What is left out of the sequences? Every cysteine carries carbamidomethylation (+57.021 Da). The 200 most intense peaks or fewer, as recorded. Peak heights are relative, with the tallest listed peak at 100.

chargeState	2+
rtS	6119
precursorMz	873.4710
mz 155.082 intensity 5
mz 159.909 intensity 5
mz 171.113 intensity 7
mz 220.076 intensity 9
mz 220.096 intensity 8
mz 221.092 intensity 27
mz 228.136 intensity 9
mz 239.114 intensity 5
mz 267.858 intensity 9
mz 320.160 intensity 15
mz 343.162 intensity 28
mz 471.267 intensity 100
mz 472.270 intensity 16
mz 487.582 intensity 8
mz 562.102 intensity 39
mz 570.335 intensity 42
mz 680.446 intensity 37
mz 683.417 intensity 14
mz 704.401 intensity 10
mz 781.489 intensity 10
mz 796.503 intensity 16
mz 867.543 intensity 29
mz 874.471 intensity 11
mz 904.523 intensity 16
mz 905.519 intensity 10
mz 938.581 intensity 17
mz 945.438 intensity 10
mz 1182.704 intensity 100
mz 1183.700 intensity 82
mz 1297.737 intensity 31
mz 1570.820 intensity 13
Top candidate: GYVQDPFAALLVPGAAR picked at isotope +1
Match probability: 0.90
Next best: -
Chemical formula: C81H125N21O22
Precursor neutral mass: 1744.927 Da (M+1 peak)
Assigned peaks:
155.082  internal PG
221.092  b_2
228.136  internal VQ
320.160  b_3
343.162  internal VQD
471.267  y_5
472.270  y_5 13C
570.335  y_6
683.417  y_7
796.503  y_8
867.543  y_9
938.581  y_10
1182.704  y_12
1183.700  y_12 13C
1297.737  y_13
1570.820  b_16

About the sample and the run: Material from Homo sapiens was analysed. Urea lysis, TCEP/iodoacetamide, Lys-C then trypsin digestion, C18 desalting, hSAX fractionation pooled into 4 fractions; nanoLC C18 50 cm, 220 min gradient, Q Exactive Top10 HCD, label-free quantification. Experimental condition: strain: NB4; material: cells; medium: RPMI-1640; method: label-free nanoLC-MS/MS, Q Exactive, Top10 HCD. Peptides were generated by digestion with trypsin. The fragmentation method was HCD.